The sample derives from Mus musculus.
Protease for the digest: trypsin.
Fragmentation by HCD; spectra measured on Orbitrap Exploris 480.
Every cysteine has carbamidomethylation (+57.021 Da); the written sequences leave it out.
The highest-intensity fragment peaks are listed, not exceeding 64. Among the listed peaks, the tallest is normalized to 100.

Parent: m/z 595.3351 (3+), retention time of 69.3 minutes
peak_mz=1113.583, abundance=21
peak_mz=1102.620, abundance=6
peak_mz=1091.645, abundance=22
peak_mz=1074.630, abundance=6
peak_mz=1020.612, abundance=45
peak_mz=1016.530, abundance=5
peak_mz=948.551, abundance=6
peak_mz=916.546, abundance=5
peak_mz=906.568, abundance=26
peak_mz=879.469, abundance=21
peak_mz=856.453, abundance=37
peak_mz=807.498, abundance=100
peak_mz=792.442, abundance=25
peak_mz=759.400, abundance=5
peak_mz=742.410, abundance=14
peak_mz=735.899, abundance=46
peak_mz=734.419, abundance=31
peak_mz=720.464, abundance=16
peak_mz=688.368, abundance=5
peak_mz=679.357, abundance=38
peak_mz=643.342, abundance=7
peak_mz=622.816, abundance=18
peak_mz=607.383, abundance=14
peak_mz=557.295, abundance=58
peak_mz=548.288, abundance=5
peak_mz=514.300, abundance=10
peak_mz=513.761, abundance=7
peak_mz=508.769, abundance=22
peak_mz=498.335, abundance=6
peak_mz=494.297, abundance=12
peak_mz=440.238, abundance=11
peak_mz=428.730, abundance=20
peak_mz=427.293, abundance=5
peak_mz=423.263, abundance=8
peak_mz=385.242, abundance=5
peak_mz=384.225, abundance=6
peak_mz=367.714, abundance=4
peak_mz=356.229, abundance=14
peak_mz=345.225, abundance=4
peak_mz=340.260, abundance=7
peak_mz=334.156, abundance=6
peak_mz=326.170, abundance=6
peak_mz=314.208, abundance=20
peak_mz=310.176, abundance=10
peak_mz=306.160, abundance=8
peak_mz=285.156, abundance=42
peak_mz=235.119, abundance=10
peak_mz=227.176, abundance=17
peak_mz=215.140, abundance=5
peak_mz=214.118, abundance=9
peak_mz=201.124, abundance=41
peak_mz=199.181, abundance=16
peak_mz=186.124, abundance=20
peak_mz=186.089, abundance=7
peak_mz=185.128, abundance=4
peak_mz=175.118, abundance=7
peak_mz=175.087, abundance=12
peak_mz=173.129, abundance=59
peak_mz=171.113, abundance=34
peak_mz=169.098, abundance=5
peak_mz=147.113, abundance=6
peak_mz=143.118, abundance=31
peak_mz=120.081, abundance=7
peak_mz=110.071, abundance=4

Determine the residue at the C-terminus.
R = arginine.

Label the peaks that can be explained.
y1: 175.12
y4: 514.30
y5: 643.34
y6: 742.41
y7: 879.47
y7 2+: 440.24
y8: 1016.53
y8 2+: 508.77
y9: 1113.58
y9 2+: 557.30
y10 2+: 622.82
y11 2+: 679.36
y12 2+: 735.90
y13 2+: 792.44
b2: 201.12
b3: 314.21
b4: 427.29
y9-H2O 2+: 548.29
a2: 173.13
int(VEP): 326.17
int(LII): 340.26
imm(H): 110.07

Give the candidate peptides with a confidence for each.
* SLIILMPHHVEPLER [99%]

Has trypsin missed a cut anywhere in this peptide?
No missed sites.

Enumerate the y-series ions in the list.
y1, y4, y5, y6, y7, y8, y9, y10, y11, y12 and y13.

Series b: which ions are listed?
b2, b3 and b4.